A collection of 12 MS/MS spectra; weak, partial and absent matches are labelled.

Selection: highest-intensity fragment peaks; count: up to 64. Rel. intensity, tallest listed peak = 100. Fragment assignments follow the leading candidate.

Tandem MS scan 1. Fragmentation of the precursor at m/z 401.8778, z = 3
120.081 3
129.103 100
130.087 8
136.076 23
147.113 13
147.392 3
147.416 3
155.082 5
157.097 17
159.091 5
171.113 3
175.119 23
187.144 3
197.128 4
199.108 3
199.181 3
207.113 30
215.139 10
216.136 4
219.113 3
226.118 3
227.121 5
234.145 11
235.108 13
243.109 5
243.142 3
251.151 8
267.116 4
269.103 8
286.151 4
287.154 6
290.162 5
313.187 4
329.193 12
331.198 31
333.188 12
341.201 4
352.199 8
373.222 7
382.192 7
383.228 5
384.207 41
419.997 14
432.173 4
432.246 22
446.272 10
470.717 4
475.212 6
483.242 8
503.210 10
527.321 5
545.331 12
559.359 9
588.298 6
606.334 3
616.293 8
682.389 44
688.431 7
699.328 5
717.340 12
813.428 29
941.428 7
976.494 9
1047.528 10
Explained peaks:
mz,ion
147.113,y1
234.145,y2
331.198,y3
432.246,y4
545.331,y5
682.389,y6
813.428,y7
976.494,y8
1047.528,y9
157.097,b2
130.087,y1-NH3
216.136,y2-H2O
313.187,y3-H2O
527.321,y5-H2O
333.188,y6-NH3++
129.103,a2
171.113,int. VA
187.144,int. LT-CO
197.128,int. LT-H2O
199.108,int. TP
207.113,int. AY-CO
215.139,int. LT
235.108,int. AY
251.151,int. HL
352.199,int. HLT
382.192,int. MHL
432.173,int. YMH
483.242,int. MHLT
503.210,int. AYMH
136.076,immonium Y
Top candidate: GVAYMHLTPSK, probability 99%
Molecular formula: C54H86N14O15S | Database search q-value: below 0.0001

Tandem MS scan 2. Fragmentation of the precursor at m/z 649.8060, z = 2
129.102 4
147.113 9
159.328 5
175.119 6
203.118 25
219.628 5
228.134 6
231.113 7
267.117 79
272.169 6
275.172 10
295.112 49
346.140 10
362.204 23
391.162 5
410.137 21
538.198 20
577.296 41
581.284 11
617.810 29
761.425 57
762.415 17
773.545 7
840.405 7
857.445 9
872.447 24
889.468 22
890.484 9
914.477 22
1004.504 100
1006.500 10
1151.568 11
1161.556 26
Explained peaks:
mz,ion
147.113,y1
275.172,y3
362.204,y4
577.296,y6
761.425,y8
889.468,y9
1004.504,y10
1151.568,y11
295.112,b2
410.137,b3
538.198,b4
129.102,y1-H2O
872.447,y9-NH3
231.113,b2-CH4SO
346.140,b3-CH4SO
267.117,a2
617.810,precursor-CH4SO++
391.162,int. FDQ
Top candidate: M(+15.99)FDQIASQSGAK, probability 99%
Molecular formula: C54H87N15O20S | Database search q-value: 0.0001 | Protein: UDP-glucose:glycoprotein glucosyltransferase (LOC113492729, A0A7E5VCZ8) | Protein's organism: Trichoplusia ni

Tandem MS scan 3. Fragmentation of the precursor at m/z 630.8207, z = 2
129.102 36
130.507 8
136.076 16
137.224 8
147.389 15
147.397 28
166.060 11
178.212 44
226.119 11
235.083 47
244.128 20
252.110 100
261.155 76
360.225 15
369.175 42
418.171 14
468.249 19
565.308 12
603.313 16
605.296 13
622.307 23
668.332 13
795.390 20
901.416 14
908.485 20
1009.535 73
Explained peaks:
mz,ion
261.155,y2
360.225,y3
908.485,y8
1009.535,y9
252.110,b2
901.416,b8
129.102,y1-H2O
244.128,y2-NH3
235.083,b2-NH3
622.307,precursor-NH3++
136.076,immonium Y
Top candidate: NHTLSNYAVNK, probability 99%
Molecular formula: C54H85N17O18 | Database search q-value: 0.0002 | Protein: Programmed cell death protein 2-like (LOC113496674, A0A7E5VTX5) | Protein's organism: Trichoplusia ni

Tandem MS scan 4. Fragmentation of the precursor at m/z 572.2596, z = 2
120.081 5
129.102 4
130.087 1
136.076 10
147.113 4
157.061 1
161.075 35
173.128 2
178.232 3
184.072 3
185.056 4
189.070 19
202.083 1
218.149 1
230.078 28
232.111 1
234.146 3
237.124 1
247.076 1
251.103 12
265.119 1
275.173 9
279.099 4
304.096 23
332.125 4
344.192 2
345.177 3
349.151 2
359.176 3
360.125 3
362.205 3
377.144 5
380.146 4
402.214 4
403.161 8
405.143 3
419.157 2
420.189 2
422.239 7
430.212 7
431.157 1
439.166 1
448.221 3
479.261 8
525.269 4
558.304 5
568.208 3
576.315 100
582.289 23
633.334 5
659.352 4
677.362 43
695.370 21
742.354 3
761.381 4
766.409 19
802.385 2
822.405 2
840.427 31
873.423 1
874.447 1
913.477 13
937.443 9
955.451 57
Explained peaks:
mz,ion
147.113,y1
218.149,y2
275.173,y3
422.239,y4
479.261,y5
576.315,y6
677.362,y7
840.427,y8
955.451,y9
189.070,b2
304.096,b3
568.208,b5
129.102,y1-H2O
130.087,y1-NH3
659.352,y7-H2O
937.443,y9-H2O
161.075,a2
237.124,int. YT-CO
247.076,int. MD
251.103,int. DY-CO
265.119,int. YT
279.099,int. DY
380.146,int. DYT
430.212,int. PGFGA
120.081,immonium F
136.076,immonium Y
Top candidate: GMDYTPGFGAK, probability 99%
Molecular formula: C51H74N12O16S | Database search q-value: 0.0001

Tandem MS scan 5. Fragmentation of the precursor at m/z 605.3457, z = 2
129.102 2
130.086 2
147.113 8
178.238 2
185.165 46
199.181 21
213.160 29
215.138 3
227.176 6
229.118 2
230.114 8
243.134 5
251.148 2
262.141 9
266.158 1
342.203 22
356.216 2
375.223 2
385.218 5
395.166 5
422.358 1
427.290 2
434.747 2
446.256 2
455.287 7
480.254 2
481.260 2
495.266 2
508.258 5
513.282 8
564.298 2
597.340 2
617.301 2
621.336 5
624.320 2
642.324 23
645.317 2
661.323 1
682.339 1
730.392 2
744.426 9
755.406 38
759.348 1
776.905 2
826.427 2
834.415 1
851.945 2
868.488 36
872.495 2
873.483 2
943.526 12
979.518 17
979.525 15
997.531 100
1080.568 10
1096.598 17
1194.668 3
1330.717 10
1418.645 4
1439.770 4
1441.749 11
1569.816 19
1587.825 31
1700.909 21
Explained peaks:
mz,ion
147.113,y1
385.218,y3
513.282,y4
642.324,y5
755.406,y6
868.488,y7
434.747,y7++
997.531,y8
1096.598,y9
213.160,b2
342.203,b3
455.287,b4
129.102,y1-H2O
130.086,y1-NH3
495.266,y4-H2O
979.518,y8-H2O
185.165,a2
427.290,a4
199.181,int. LL-CO
215.138,int. EL-CO
227.176,int. LL
229.118,int. VE
230.114,int. QT
243.134,int. EL
356.216,int. ELL
Top candidate: LVELLEQTHK, probability 99%
Molecular formula: C54H92N14O17 | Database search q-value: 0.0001 | Protein: Bifunctional glutamate/proline--tRNA ligase (LOC113498448, A0A7E5W0U1) | Protein's organism: Trichoplusia ni

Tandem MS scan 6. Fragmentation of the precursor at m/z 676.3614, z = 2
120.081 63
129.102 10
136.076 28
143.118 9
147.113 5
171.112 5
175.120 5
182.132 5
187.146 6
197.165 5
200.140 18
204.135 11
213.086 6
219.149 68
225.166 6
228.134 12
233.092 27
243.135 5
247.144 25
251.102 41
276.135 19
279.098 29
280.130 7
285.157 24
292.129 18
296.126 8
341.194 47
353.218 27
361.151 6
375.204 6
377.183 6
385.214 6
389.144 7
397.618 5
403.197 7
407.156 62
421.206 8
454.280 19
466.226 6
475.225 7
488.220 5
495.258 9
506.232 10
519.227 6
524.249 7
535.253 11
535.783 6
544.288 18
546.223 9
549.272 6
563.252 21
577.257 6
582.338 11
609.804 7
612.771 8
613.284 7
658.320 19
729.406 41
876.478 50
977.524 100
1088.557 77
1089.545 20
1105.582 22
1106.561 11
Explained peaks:
mz,ion
147.113,y1
204.135,y2
341.194,y3
454.280,y4
582.338,y5
729.406,y6
876.478,y7
977.524,y8
1105.582,y9
247.144,b2
375.204,b3
129.102,y1-H2O
1088.557,y9-NH3
544.288,y9-H2O++
219.149,a2
276.135,int. FQ
377.183,int. FQT
524.249,int. FQTF
120.081,immonium F
Top candidate: VFQTFFQLHGK, probability 99%
Molecular formula: C66H94N16O15 | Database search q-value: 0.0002

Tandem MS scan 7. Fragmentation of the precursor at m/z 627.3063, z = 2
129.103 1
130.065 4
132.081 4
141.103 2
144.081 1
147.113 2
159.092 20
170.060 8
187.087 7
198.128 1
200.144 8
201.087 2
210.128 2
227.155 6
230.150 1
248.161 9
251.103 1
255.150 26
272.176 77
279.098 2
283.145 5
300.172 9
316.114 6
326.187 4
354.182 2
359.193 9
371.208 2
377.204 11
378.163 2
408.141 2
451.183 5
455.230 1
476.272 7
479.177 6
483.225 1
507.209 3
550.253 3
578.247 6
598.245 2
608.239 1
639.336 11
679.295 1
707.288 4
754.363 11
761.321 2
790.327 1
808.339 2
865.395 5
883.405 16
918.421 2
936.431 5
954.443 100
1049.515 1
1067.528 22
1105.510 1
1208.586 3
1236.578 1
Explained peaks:
mz,ion
147.113,y1
248.161,y2
377.204,y3
476.272,y4
639.336,y5
754.363,y6
883.405,y7
954.443,y8
1067.528,y9
300.172,b2
371.208,b3
129.103,y1-H2O
230.150,y2-H2O
359.193,y3-H2O
865.395,y7-H2O
936.431,y8-H2O
1049.515,y9-H2O
272.176,a2
201.087,int. AE
251.103,int. DY-CO
279.098,int. DY
316.114,int. AED
408.141,int. EDY
479.177,int. AEDY
507.209,int. EDYV
159.092,immonium W
Top candidate: WIAEDYVETK, probability 99%
Molecular formula: C58H84N12O19 | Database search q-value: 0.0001

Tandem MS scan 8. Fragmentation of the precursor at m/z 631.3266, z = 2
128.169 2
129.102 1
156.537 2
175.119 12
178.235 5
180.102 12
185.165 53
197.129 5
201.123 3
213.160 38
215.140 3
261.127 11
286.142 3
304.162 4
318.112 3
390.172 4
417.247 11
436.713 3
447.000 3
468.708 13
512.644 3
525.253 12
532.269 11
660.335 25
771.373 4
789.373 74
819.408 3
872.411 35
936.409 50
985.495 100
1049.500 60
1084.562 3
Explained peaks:
mz,ion
175.119,y1
304.162,y2
417.247,y3
532.269,y4
660.335,y5
789.373,y6
936.409,y7
468.708,y7++
1049.500,y8
525.253,y8++
213.160,b2
771.373,y6-H2O
872.411,y7-CH4SO
436.713,y7-CH4SO++
985.495,y8-CH4SO
1084.562,y9-CH4SO
185.165,a2
261.127,int. LM(+15.99)
390.172,int. LM(+15.99)E
Top candidate: LVLM(+15.99)EQDLER, probability 99%
Molecular formula: C53H92N14O19S | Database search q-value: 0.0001

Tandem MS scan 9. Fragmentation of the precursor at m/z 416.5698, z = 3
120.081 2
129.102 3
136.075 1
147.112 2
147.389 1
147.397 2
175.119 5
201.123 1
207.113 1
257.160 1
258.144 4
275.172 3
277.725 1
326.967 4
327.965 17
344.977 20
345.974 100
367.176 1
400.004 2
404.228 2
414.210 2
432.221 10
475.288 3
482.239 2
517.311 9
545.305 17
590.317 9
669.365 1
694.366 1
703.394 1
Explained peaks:
mz,ion
147.112,y1
275.172,y2
475.288,y4
590.317,y5
703.394,y6
432.221,b4
545.305,b5
129.102,y1-H2O
257.160,y2-H2O
258.144,y2-NH3
414.210,b4-H2O
404.228,a4
517.311,a5
Top candidate: RSTSLLDSLQK, probability 50% / RSTSLLDSIQK, probability 50%
I/L variants: identical fragment masses.

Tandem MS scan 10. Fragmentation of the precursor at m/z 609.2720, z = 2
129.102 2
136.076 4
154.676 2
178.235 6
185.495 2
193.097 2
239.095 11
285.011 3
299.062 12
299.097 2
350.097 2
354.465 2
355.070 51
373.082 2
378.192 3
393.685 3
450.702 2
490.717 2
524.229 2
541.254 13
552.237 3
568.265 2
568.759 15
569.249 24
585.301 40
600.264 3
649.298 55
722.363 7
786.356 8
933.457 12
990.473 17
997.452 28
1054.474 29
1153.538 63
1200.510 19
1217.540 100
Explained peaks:
mz,ion
649.298,y5
786.356,y6
393.685,y6++
450.702,y7++
997.452,y8
1054.474,y9
569.249,b5
585.301,y5-CH4SO
722.363,y6-CH4SO
933.457,y8-CH4SO
490.717,y8-NH3++
990.473,y9-CH4SO
193.097,a2
541.254,a5
600.264,precursor-H2O++
1217.540,precursor
136.076,immonium Y
Top candidate: YGPNHPEM(+15.99)TR, probability 99%
Molecular formula: C51H76N16O17S | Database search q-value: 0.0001

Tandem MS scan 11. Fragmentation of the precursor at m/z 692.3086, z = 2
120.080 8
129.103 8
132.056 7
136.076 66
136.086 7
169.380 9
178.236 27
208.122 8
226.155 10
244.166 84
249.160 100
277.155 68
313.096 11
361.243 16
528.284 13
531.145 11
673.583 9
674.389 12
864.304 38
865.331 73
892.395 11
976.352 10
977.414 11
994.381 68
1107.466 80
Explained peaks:
mz,ion
244.166,y2
865.331,y8
994.381,y9
1107.466,y10
277.155,b2
129.103,y1-H2O
226.155,y2-H2O
249.160,a2
136.076,immonium Y
Top candidate: YLLEGC(+57.02)DSSDPK, probability 90%
Molecular formula: C58H90N14O23S | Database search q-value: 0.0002 | Protein: tRNA (uracil-O(2)-)-methyltransferase (LOC113491733, A0A7E5V8S6) | Protein's organism: Trichoplusia ni

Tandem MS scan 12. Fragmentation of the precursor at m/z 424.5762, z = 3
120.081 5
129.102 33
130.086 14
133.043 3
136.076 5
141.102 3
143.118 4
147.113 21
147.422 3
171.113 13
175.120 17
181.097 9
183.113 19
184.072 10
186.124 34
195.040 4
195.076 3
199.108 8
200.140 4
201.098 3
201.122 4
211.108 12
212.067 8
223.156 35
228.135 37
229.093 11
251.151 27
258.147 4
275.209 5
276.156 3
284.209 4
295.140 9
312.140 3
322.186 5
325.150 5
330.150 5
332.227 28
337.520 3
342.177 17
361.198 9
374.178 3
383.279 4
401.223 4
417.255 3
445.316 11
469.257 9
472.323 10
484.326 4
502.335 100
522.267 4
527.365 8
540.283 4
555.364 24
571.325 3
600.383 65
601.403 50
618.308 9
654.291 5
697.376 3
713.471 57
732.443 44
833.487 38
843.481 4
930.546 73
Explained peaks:
mz,ion
147.113,y1
275.209,y2
332.227,y3
445.316,y4
502.335,y5
601.403,y6
732.443,y7
833.487,y8
417.255,y8++
930.546,y9
228.135,b2
342.177,b3
540.283,b5
129.102,y1-H2O
130.086,y1-NH3
211.108,b2-NH3
325.150,b3-NH3
522.267,b5-H2O
654.291,b6-NH3
200.140,a2
143.118,int. GL-CO
171.113,int. GL
181.097,int. PT-H2O
186.124,int. GK
199.108,int. PT
201.098,int. NN-CO
229.093,int. NN
312.140,int. PTM-H2O
330.150,int. PTM
401.223,int. MVGL
Top candidate: LNNPTMVGLGKK, probability 99%
Molecular formula: C55H98N16O16S | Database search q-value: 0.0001 | Protein: Uncharacterized protein LOC113500244 (LOC113500244, A0A7E5W8D7) | Protein's organism: Trichoplusia ni

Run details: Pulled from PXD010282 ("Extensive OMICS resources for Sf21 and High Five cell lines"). The study covers Spodoptera frugiperda and Trichoplusia ni. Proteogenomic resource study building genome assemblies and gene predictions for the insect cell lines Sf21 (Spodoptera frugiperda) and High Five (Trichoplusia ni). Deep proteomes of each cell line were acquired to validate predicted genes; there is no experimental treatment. The digest was prepared with trypsin. Processing: isotope clusters collapsed and converted to charge 1; other peaks left as measured.